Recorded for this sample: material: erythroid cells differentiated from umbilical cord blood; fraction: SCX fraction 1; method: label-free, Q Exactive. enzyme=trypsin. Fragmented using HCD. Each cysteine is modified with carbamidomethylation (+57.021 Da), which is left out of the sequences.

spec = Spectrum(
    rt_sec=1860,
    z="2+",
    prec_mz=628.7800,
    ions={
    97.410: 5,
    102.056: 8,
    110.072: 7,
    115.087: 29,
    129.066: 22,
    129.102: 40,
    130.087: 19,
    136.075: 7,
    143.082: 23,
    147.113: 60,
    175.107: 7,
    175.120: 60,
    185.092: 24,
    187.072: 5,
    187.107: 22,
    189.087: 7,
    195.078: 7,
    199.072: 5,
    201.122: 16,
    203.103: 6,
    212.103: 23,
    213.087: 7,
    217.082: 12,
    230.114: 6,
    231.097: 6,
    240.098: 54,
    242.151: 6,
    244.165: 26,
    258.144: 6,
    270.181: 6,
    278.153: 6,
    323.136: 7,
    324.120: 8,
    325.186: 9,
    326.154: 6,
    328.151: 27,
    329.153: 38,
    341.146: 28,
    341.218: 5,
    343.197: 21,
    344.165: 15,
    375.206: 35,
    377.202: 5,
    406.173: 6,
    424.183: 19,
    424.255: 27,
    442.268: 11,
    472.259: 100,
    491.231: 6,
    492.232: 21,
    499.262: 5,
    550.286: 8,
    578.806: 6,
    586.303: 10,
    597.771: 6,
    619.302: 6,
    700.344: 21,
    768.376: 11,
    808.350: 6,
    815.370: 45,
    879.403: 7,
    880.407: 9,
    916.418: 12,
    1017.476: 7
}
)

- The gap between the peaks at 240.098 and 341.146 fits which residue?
  gap=101.048; residue=threonine (T); residue mass=101.048

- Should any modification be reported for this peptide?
  Yes - cyclisation to pyroglutamate on the N-terminus.

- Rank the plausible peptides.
  1. [Gln->pyro-Glu]-QQTTDNNPPMK (prob. 99%)

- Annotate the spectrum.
  472.259 [y4], 147.113 [y1], 240.098 [b2], 815.370 [y7], 129.102 [y1-H2O], 375.206 [y3], 341.146 [b3], 185.092 [internal-TT-H2O], 212.103 [a2], 700.344 [y6], 424.183 [b4-H2O], 130.087 [y1-NH3], 217.082 [internal-TD], 916.418 [y8], 586.303 [y5], 324.120 [b3-NH3], 189.087 [internal-TD-CO], 1017.476 [y9], 323.136 [b3-H2O], 175.107 [internal-TT-CO], 278.153 [y2], 230.114 [internal-QT], 203.103 [internal-TT], 326.154 [internal-PPM], 199.072 [internal-TD-H2O]

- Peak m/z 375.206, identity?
  m/z 375.206 = y3; the last 3 residues (PMK), charge 1+.